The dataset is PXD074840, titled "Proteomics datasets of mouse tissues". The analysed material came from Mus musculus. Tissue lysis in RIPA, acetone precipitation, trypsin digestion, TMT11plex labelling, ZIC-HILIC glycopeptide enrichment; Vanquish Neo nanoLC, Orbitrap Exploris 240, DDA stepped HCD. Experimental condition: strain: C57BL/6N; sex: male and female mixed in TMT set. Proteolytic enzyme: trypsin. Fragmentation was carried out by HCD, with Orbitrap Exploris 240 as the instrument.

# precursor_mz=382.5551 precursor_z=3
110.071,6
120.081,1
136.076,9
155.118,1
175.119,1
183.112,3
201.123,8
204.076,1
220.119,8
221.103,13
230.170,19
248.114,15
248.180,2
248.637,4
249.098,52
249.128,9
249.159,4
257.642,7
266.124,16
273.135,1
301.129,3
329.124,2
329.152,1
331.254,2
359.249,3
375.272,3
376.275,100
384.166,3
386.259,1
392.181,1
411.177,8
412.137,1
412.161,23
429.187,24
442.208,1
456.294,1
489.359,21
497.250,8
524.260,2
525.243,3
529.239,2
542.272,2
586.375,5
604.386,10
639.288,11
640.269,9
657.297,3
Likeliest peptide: QHYIDLK[TMT6plex] (almost certain, 99%)
Chemical formula: C50[13C]4H85N12[15N]O14 | Theoretical neutral mass: 1144.6443 Da | Bond coverage: 5 of 6 | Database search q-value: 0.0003
Labelled peaks: Imm-H at 110.071, Imm-Y at 136.076, cleaved tag at 230.170, b2-H2O+ at 248.114, b2-NH3+ at 249.098, b2+ at 266.124, internal HY-CO at 273.135, internal HY at 301.129, b5++ at 329.152, y1-NH3+ at 359.249, y1+ at 376.275, internal YID at 392.181, b3-H2O+ at 411.177, b3-NH3+ at 412.161, b3+ at 429.187, y2+ at 489.359, b4-H2O+ at 524.260, b4-NH3+ at 525.243, internal HYID at 529.239, b4+ at 542.272, y3-H2O+ at 586.375, y3+ at 604.386, b5-H2O+ at 639.288, b5-NH3+ at 640.269, b5+ at 657.297